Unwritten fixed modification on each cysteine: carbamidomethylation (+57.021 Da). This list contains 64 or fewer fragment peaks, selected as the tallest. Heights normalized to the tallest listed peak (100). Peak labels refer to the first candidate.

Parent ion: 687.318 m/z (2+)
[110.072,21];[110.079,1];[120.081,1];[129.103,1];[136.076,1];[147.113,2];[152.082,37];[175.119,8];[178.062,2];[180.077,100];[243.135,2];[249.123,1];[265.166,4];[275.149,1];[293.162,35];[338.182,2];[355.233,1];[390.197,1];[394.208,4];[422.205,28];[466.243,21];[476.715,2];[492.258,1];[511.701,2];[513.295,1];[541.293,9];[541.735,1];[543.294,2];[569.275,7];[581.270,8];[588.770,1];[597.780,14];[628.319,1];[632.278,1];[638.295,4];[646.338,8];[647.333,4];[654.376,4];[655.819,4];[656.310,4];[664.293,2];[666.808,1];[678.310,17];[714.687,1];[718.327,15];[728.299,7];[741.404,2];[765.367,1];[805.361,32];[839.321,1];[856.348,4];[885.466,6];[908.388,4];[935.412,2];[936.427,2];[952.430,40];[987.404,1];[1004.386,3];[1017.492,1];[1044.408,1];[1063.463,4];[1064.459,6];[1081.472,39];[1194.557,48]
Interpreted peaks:
175.119	y1
338.182	y2
466.243	y3
581.270	y4
718.327	y5
805.361	y6
952.430	y7
476.715	y7++
1081.472	y8
1194.557	y9
597.780	y9++
180.077	b1
293.162	b2
422.205	b3
569.275	b4
656.310	b5
908.388	b7
935.412	y7-NH3
1063.463	y8-H2O
275.149	b2-H2O
638.295	b5-H2O
152.082	a1
265.166	a2
394.208	a3
678.310	precursor-H2O++
243.135	int. LE
110.072	Imm-H
120.081	Imm-F
136.076	Imm-Y
Peptide: (+42.01)-HLEFSHDQYR
Estimated confidence: firm, 99%
Calculated monoisotopic mass: 1372.6160 Da
Explained intensity: 85%
Protein match: N-acetylneuraminate-9-phosphate synthase (NANS, Q9NR45)
Position in protein: 87-96

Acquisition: Organism of origin: Homo sapiens. Cleaved with trypsin. Note that fragmentation was by HCD.